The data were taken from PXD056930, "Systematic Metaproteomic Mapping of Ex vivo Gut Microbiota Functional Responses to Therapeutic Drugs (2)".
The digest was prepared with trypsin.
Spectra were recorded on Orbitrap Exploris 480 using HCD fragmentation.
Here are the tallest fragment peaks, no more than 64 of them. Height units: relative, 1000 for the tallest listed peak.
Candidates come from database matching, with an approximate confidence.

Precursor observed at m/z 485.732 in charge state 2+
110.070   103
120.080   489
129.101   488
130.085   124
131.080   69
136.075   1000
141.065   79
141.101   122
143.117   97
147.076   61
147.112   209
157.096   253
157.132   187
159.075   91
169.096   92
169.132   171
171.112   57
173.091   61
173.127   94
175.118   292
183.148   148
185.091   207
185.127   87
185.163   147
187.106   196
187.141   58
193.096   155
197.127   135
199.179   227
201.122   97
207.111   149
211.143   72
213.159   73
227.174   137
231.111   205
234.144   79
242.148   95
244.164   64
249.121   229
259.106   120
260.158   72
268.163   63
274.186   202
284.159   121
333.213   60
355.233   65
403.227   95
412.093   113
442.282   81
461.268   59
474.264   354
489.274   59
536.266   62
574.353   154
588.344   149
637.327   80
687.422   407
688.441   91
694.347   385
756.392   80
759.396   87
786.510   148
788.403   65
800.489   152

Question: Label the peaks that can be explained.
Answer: 175.118 y1; 274.186 y2; 403.227 y3; 474.264 y4; 637.327 y5; 694.347 y6; 259.106 b2-H2O; 249.121 a2; 120.080 immonium F; 136.075 immonium Y

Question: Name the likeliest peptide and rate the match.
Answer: {"EFGYAEVR": 0.99}
Probable co-eluting peptide: SPVILQVSK/2 at m/z 485.80, with 147.112 y1; 185.091 b2; 234.144 y2; 284.159 b3; 333.213 y3; 461.268 y4; 574.353 y5